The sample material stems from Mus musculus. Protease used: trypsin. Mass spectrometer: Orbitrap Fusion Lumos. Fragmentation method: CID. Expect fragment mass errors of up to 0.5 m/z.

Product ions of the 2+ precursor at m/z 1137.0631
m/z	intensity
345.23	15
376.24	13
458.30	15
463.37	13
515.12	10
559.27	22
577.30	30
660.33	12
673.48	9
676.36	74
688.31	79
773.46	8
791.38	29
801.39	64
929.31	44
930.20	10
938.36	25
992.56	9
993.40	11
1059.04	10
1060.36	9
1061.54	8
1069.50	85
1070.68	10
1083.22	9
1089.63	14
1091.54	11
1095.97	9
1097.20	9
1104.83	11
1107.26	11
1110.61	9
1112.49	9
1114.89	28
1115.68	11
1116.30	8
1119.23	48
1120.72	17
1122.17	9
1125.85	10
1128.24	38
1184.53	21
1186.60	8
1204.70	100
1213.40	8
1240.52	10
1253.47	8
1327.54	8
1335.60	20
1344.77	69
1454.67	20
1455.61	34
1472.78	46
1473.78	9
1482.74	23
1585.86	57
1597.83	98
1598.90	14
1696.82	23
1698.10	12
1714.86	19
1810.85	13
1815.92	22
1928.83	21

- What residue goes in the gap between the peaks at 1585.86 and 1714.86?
  Peak-to-peak difference 129.00; matches glutamate (E), residue mass 129.04.

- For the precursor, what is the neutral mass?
  The value is 2272.112 Da, the product of (m/z − 1.00728) and 2.

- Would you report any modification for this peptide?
  Yes, the following: a TMT 6/10/11-plex tag on the N-terminus, carbamidomethylation on C7 and a TMT 6/10/11-plex tag on K15.

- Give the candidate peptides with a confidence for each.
  [TMT6plex]-DLTEIQC[Carbamidomethyl]DMFDVNSK[TMT6plex]
Reliability: 99%

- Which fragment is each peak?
  - 345.23: b1
- 376.24: y1
- 458.30: b2
- 463.37: y2
- 559.27: b3
- 577.30: y3
- 660.33: a4
- 676.36: y4
- 688.31: b4
- 773.46: a5 or y5-H2O
- 791.38: y5
- 801.39: b5
- 929.31: b6
- 930.20: b6 13C
- 938.36: y6
- 1069.50: y7
- 1070.68: y7 13C
- 1089.63: b7
- 1128.24: precursor-H2O++
- 1184.53: y8
- 1186.60: b8-H2O
- 1204.70: b8
- 1327.54: y9-NH3
- 1335.60: b9
- 1344.77: y9
- 1454.67: y10-H2O or a10
- 1455.61: y10-NH3
- 1472.78: y10
- 1473.78: y10 13C
- 1482.74: b10
- 1585.86: y11
- 1597.83: b11
- 1598.90: b11 13C
- 1696.82: b12
- 1714.86: y12
- 1810.85: b13
- 1815.92: y13
- 1928.83: y14